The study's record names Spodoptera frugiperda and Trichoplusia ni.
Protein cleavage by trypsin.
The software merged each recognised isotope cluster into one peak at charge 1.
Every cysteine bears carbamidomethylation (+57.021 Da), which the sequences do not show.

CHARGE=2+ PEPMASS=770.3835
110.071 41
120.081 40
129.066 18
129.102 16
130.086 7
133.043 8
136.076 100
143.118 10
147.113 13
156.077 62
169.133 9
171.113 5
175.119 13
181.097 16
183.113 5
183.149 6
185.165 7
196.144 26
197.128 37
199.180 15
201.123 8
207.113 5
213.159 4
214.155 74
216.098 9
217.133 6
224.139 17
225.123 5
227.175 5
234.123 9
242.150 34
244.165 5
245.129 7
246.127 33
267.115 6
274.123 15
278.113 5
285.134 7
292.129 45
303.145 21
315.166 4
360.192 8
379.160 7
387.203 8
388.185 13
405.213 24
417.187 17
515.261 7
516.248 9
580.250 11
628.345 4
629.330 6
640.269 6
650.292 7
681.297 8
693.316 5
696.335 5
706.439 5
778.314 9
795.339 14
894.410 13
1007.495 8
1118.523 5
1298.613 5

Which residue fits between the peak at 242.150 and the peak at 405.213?
Difference 163.063, in line with tyrosine (Y) (residue mass 163.063).

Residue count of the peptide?
The peptide is 12 residues long.

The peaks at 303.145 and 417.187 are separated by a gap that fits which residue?
The gap is 114.042, which matches asparagine (N), residue mass 114.043.

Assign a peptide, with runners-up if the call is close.
QIYQLVNTYNFH
Reliability: confident
Other candidates: nothing close

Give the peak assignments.
110.071 [immonium H], 120.081 [immonium F], 136.076 [immonium Y], 156.077 [y(1)], 185.165 [LV-CO internal], 213.159 [LV internal], 214.155 [a(2)], 216.098 [NT internal], 224.139 [b(2)-H2O], 225.123 [b(2)-NH3], 242.150 [b(2)], 278.113 [YN internal], 285.134 [y(2)-H2O], 292.129 [YQ internal], 303.145 [y(2)], 315.166 [VNT internal], 379.160 [NTY internal], 387.203 [b(3)-H2O], 388.185 [b(3)-NH3], 405.213 [b(3)], 417.187 [y(3)], 515.261 [b(4)-H2O], 516.248 [b(4)-NH3], 580.250 [y(4)], 628.345 [b(5)-H2O], 629.330 [b(5)-NH3], 681.297 [y(5)], 778.314 [y(6)-NH3], 795.339 [y(6)], 894.410 [y(7)], 1007.495 [y(8)], 1118.523 [y(9)-NH3], 1298.613 [y(10)]